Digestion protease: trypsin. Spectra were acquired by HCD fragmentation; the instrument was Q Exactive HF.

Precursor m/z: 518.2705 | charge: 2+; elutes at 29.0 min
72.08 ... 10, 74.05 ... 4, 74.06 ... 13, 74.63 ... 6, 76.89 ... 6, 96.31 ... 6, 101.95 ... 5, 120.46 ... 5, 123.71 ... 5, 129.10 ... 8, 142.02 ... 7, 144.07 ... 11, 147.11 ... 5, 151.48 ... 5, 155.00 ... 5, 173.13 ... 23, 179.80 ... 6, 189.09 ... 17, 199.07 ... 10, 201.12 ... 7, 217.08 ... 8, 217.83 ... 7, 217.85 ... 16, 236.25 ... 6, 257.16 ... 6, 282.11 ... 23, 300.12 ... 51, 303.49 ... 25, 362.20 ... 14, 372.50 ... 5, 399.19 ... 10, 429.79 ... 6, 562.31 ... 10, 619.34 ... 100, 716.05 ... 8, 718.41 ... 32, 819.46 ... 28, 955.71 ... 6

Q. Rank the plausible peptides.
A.
  DTTVGSLSQK | 0.99

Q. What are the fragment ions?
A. 147.11 -> y(1)+; 362.20 -> y(3)+; 562.31 -> y(5)+; 619.34 -> y(6)+; 718.41 -> y(7)+; 819.46 -> y(8)+; 217.08 -> b(2)+; 129.10 -> y(1)-H2O+; 257.16 -> y(2)-H2O+; 199.07 -> b(2)-H2O+; 300.12 -> b(3)-H2O+; 399.19 -> b(4)-H2O+; 189.09 -> a(2)+; 173.13 -> int. TV-CO; 201.12 -> int. TV; 72.08 -> imm(V); 74.06 -> imm(T)

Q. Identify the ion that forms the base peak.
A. m/z 619.34 is y(6)+: the last 6 residues (GSLSQK), charge 1+.

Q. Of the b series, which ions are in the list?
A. b2.

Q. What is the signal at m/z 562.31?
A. The m/z 562.31 peak is y(5)+, meaning the last 5 residues (SLSQK), charge 1+.

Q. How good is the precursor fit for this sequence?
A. Calculated m/z 518.2695 implies an error of +2.0 ppm.